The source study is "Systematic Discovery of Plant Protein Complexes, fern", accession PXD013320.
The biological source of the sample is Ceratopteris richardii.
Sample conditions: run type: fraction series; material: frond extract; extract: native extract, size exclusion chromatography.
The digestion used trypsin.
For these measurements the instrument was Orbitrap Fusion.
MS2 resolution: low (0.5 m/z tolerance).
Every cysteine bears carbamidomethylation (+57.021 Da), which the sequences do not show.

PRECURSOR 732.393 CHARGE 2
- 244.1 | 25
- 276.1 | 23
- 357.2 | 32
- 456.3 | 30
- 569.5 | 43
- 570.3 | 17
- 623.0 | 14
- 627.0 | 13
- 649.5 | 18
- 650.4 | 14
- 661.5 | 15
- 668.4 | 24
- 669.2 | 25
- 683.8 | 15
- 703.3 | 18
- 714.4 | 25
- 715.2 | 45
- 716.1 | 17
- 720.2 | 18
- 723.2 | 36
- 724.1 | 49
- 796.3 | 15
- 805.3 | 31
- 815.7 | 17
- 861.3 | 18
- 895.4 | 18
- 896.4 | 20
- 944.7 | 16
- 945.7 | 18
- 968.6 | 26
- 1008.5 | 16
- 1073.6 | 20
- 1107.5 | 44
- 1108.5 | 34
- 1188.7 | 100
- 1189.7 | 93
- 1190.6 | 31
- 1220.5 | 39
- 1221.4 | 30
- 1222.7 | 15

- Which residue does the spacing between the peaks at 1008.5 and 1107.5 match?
  The difference is 99.0, which corresponds to valine (V), residue mass 99.1.

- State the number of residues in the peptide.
  The peptide has 12 residues.

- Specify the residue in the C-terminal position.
  It is lysine (K).

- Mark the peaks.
  y2 = 244.1, b2 = 276.1, y3 = 357.2, y4 = 456.3, y5 = 569.5, y5 13C = 570.3, y6 = 668.4, prec-H2O 2+ = 723.2, b6 = 796.3, y7 = 815.7, b7 = 895.4, y8 = 944.7, b8 = 1008.5, y9 = 1073.6, b9 = 1107.5, b9 13C = 1108.5, y10 = 1188.7, y10 13C = 1189.7, b10 = 1220.5, b10 13C = 1221.4

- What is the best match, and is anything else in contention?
  FQDEEFVIVLPK
Confidence: 99%
Close rivals: none in contention